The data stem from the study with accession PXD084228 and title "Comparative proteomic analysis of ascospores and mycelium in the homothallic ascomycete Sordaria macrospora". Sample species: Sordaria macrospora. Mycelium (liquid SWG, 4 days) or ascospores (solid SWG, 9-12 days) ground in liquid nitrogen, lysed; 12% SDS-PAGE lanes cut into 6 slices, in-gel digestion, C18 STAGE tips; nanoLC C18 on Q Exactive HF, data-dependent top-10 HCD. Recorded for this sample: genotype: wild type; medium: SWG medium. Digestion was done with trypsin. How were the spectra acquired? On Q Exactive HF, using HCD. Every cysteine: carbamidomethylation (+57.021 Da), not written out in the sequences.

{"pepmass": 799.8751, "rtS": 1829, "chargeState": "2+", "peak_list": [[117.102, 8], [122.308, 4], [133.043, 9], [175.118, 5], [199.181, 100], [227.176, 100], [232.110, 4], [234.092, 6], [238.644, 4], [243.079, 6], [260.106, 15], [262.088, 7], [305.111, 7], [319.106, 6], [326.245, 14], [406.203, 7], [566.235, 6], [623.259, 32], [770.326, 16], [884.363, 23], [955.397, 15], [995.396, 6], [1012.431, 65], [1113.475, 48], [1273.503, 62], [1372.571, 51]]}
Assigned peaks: {"227.176": "b2", "199.181": "a2", "1012.431": "y10", "1273.503": "y12", "1372.571": "y13", "1113.475": "y11", "623.259": "y6", "884.363": "y8", "770.326": "y7", "260.106": "internal VC", "955.397": "y9", "326.245": "b3", "133.043": "C(cam) immonium", "406.203": "y4", "262.088": "internal CT", "566.235": "y5", "995.396": "y10-NH3", "234.092": "internal CT-CO", "319.106": "internal CTG", "175.118": "y1", "232.110": "internal VC-CO"}
Candidates:
  IIVCTGANFGCGSSR (99%)
PTMs: only the fixed ones
Elemental formula: C65H107N21O22S2
Calculated mass: 1597.7341 Da
Error: +1.0 ppm
Source protein: 3-isopropylmalate dehydratase (SMACR_01760, A0A8S8ZY95)
Taxon: Sordaria macrospora
Precursor neutral mass: 1597.736 Da